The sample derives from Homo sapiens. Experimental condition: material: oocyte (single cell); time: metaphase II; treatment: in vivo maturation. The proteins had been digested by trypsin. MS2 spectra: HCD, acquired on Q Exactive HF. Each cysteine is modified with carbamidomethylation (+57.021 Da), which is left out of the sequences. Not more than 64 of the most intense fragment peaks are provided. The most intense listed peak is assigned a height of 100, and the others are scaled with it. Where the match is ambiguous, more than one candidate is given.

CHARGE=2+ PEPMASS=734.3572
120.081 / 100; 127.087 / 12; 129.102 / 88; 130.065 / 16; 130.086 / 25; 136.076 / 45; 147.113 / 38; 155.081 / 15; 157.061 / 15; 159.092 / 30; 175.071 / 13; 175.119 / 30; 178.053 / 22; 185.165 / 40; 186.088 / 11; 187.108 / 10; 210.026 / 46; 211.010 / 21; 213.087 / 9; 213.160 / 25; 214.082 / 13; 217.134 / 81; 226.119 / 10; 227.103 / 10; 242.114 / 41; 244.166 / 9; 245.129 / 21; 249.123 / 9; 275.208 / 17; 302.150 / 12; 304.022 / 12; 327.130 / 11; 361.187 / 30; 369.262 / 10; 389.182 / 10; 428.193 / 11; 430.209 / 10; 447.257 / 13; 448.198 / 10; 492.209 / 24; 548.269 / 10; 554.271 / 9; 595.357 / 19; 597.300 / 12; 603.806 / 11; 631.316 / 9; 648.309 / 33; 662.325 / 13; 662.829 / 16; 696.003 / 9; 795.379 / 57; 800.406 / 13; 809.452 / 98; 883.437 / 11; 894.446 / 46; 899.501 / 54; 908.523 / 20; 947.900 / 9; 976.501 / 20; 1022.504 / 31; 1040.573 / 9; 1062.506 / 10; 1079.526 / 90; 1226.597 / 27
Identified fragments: y4 (492.209), y5 +R (648.309), y6 +F (795.379), y7 +V (894.446), y8 +Q (1022.504), y9 +G (1079.526), y10 +F (1226.597), y11²⁺ +P (662.325), b3 +SGP (242.114), b4 +F (389.182), b9 (976.501), y9-NH3 (1062.506), b5-H2O (428.193), a4 (361.187), GPF internal (302.150), PDN internal (327.130), PFGQ internal (430.209), immonium F (120.081), y11²⁺ iso1 (662.829)
Plausible peptides:
#1 SGPFGQVFRPDNF [99%]
PTMs: none | Elemental formula: C68H94N18O19 | Calculated monoisotopic mass: 1466.6943 Da | Bond coverage: 8 of 12 | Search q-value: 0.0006 | Measured neutral mass: 1466.700 Da | Specificity: one end was not made by the enzyme | Order not shown by the fragments: S1-G2, P10-F13